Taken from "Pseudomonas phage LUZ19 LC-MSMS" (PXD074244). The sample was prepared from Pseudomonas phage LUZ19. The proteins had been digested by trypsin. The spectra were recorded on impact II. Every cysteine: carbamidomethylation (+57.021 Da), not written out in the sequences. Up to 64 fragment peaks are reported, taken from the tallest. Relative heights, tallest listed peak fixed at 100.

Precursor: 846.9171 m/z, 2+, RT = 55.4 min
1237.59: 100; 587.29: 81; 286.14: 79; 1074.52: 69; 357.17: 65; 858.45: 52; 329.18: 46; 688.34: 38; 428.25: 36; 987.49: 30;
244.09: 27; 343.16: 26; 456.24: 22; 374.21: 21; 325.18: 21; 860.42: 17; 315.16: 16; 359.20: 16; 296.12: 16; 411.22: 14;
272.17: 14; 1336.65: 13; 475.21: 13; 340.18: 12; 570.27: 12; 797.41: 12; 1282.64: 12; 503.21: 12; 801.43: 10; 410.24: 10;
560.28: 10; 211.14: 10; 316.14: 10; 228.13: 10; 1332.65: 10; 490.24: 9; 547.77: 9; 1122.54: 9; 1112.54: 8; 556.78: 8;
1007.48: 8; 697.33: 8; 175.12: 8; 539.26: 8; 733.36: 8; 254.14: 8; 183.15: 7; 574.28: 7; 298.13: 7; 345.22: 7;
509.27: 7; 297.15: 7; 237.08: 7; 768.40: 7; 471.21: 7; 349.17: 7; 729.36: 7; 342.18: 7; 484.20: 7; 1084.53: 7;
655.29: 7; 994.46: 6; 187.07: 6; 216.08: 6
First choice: LGDAVYSEGLTPMSPR
Probability: 99%
Monoisotopic mass: 1691.8189 Da
Bond coverage: 12 of 15
Protein match: Major capsid protein (gp32, A9J7B7)
Position in protein: 188-203
Protein's organism: Pseudomonas phage
Precursor neutral mass: 1691.820 Da
Cleavage: one end was not made by the enzyme
Fragment ions: 175.12 = y1, 286.14 = b3, 329.18 = a4, 342.18 = y3-NH3, 343.16 = internal-GDAV, 357.17 = b4, 359.20 = y3, 428.25 = a5, 456.24 = b5, 490.24 = y4, 570.27 = y5-NH3, 587.29 = y5, 688.34 = y6, 801.43 = y7, 858.45 = y8, 987.49 = y9, 1074.52 = y10, 1237.59 = y11, 1336.65 = y12